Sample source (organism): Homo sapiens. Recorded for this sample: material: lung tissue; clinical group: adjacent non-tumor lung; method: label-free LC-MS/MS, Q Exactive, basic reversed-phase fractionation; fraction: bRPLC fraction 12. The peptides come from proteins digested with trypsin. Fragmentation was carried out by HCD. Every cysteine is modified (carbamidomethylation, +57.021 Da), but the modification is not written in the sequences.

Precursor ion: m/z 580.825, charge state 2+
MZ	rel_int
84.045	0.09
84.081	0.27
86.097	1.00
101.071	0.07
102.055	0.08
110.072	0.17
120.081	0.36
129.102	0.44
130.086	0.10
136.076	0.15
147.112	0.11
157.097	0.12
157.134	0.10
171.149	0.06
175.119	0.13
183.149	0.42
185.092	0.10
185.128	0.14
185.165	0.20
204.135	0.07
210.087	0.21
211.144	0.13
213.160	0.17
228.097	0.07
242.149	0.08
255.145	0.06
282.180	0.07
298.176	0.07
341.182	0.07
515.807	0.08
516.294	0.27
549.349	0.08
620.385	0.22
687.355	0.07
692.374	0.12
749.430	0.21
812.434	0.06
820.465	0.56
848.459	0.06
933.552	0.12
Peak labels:
- E-18 immonium, 84.045
- K-17 immonium, 84.081
- L/I immonium, 86.097
- E immonium, 102.055
- F immonium, 120.081
- y1-18, 129.102
- y1-17, 130.086
- y1, 147.112
- internal-IA-28, 157.134
- internal-PI-28, 183.149
- internal-IA, 185.128
- b2-18, 210.087
- internal-PI, 211.144
- b2, 228.097
- internal-PIA, 282.180
- b3, 341.182
- y9^2+, 515.807
- y4, 549.349
- y5, 620.385
- y6, 749.430
- y7, 820.465
- y8, 933.552
Putative peptide: (carb)-SPIAEAVFRK
Certainty: 99%
Not ruled out: none
Molecular formula: C52H85N15O15
Calculated monoisotopic mass: 1159.6350 Da
Cleavages seen: 7 of 9
Protein: Low molecular weight phosphotyrosine protein phosphatase (ACP1, P24666)
Residues whose order the peaks leave open: V7-R9